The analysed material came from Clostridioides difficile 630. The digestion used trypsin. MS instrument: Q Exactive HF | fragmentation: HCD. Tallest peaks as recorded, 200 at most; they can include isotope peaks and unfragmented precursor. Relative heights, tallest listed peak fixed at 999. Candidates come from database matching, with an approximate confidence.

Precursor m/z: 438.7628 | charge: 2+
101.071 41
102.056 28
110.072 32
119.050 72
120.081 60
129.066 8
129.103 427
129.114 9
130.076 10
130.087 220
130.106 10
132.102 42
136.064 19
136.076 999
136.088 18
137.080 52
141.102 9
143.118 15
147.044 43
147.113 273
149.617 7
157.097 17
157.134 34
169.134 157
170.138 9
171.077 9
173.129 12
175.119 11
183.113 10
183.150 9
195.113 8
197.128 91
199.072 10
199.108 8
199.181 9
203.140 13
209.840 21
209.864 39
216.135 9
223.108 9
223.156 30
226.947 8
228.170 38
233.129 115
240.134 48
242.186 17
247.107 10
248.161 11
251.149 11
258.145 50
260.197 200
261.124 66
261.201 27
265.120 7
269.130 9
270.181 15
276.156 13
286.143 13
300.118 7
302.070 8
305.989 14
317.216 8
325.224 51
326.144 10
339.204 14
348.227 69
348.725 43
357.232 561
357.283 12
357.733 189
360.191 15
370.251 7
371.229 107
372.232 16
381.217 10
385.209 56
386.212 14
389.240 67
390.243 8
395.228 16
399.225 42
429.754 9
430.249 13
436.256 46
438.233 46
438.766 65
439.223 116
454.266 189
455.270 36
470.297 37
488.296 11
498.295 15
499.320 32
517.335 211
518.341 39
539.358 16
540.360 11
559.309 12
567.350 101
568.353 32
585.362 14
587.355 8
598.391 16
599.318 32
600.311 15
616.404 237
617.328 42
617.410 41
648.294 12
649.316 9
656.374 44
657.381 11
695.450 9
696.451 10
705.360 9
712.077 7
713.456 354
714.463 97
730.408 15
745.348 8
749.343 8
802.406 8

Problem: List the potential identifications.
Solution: YPVKEIK
Conf.: confident

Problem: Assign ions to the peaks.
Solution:
* 147.113 = y1
* 260.197 = y2
* 389.240 = y3
* 517.335 = y4
* 616.404 = y5
* 713.456 = y6
* 357.232 = y6 2+
* 261.124 = b2
* 360.191 = b3
* 617.328 = b5
* 730.408 = b6
* 129.103 = y1-H2O
* 130.087 = y1-NH3
* 242.186 = y2-H2O
* 371.229 = y3-H2O
* 499.320 = y4-H2O
* 598.391 = y5-H2O
* 695.450 = y6-H2O
* 348.227 = y6-H2O 2+
* 599.318 = b5-H2O
* 233.129 = a2
* 429.754 = p-H2O 2+
* 430.249 = p-NH3 2+
* 438.766 = p 2+
* 169.134 = internal PV-CO
* 197.128 = internal PV
* 228.170 = internal VK
* 240.134 = internal KE-H2O
* 258.145 = internal KE
* 325.224 = internal PVK
* 454.266 = internal PVKE
* 470.297 = internal VKEI
* 567.350 = internal PVKEI
* 102.056 = Imm-E
* 136.076 = Imm-Y
* 137.080 = Imm-Y M+1
* 170.138 = internal PV-CO M+1
* 261.201 = y2 M+1
* 357.733 = y6 2+ M+1
* 372.232 = y3-H2O M+1
* 390.243 = y3 M+1
* 455.270 = internal PVKE M+1
* 518.341 = y4 M+1
* 568.353 = internal PVKEI M+1
* 617.410 = y5 M+1
* 714.463 = y6 M+1

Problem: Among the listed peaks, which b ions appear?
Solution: b2, b3, b5 and b6.

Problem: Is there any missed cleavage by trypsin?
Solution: Cleavage was missed after K4, for a total of 1.

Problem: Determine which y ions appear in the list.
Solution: y1, y2, y3, y4, y5 and y6.

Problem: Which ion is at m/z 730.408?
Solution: m/z 730.408, ion b6, the first 6 residues (YPVKEI), charge 1+.